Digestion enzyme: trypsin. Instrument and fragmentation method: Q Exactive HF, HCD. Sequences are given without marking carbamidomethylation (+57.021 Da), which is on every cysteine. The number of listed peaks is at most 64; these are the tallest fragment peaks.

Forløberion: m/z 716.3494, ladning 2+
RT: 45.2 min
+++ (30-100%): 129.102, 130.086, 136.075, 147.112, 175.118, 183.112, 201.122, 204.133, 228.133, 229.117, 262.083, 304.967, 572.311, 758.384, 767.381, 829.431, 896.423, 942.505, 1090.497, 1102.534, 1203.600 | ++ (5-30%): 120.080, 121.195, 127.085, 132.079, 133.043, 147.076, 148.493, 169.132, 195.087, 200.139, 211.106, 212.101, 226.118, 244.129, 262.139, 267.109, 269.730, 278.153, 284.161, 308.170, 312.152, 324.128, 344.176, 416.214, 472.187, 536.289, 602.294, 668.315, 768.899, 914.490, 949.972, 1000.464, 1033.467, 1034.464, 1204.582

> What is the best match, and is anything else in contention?
- EVTCLAWRPDGK (99%)

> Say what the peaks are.
m/z 201.122: a2
m/z 829.431: y7
m/z 129.102: y1-H2O
m/z 1203.600: y10
m/z 147.112: y1
m/z 758.384: y6
m/z 1102.534: y9
m/z 130.086: y1-NH3
m/z 942.505: y8
m/z 229.117: b2
m/z 572.311: y5
m/z 262.083: int TC
m/z 204.133: y2
m/z 416.214: y4
m/z 602.294: y10++
m/z 211.106: b2-H2O
m/z 312.152: b3-H2O
m/z 133.043: immonium C(cam)
m/z 472.187: b4-H2O

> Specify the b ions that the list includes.
b2.

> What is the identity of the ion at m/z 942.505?
At m/z 942.505: y8, corresponding to the last 8 residues (LAWRPDGK), charge 1+.

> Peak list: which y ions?
y1, y2, y4, y5, y6, y7, y8, y9 and y10.